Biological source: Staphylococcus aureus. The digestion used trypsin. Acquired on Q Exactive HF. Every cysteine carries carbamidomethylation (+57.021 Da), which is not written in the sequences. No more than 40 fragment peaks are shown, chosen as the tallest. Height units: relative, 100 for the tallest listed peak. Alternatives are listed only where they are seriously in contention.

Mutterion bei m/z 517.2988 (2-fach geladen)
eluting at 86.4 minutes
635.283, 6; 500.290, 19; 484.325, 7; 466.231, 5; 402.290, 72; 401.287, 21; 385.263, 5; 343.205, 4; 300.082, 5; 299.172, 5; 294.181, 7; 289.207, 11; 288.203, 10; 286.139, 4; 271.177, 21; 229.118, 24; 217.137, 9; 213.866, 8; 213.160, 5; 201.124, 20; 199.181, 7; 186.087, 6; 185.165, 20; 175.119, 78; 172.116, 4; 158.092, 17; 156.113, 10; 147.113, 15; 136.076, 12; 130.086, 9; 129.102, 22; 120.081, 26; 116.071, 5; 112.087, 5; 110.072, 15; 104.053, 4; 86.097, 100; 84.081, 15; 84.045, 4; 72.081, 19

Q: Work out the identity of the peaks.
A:
  147.11 y1
  294.18 y2
  466.23 y4
  213.16 b2
  129.10 y1-H2O
  130.09 y1-NH3
  185.17 a2
  286.14 int LGD
  72.08 Imm-V
  84.05 Imm-E-H2O
  84.08 Imm-K-NH3
  86.10 Imm-L/I
  120.08 Imm-F

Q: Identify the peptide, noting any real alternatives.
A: LVEILGDFK
Reliability: secure
Alternative assignments: none in contention

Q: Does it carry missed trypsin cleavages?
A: None.

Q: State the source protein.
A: Anaerobic (Class III) ribonucleotide reductase large subunit chain (nrdD, Q93S19), residues 277 to 285 (other genes whose proteins hold it: 3).

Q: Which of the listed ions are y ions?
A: y1, y2 and y4.